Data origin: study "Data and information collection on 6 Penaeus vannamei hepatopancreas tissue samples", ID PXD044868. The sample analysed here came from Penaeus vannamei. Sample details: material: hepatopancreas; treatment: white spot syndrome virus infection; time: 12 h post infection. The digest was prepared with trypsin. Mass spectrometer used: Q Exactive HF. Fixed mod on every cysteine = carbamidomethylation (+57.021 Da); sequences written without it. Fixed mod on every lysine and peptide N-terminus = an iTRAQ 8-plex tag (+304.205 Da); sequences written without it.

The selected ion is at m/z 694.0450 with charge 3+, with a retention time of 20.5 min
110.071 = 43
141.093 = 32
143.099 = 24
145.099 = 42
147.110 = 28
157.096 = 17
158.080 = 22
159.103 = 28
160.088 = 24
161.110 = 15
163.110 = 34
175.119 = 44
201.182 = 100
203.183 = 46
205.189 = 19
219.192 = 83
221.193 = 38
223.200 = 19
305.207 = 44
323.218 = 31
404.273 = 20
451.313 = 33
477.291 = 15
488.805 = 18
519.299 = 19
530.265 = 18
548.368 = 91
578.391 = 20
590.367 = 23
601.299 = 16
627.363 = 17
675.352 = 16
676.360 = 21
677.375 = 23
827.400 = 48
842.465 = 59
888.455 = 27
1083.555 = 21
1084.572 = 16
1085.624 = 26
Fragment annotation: 175.12: y1, 530.27: y5, 601.30: y6, 827.40: y8, 404.27: b1, 519.30: b2, 627.36: b6^2, 675.35: b4-18, 305.21: intact tag
Proposed sequence: VDSSQKPEAPGSNR [0.90]
Formula: C73[13C]14H146N26[15N]2O30
Calculated mass: 2079.1170 Da
Precursor mass error: -1.8 ppm
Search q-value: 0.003
Specificity: one end was not made by the enzyme
Order not fixed by the main ion series: S3-K6, P7-E8, P10-N13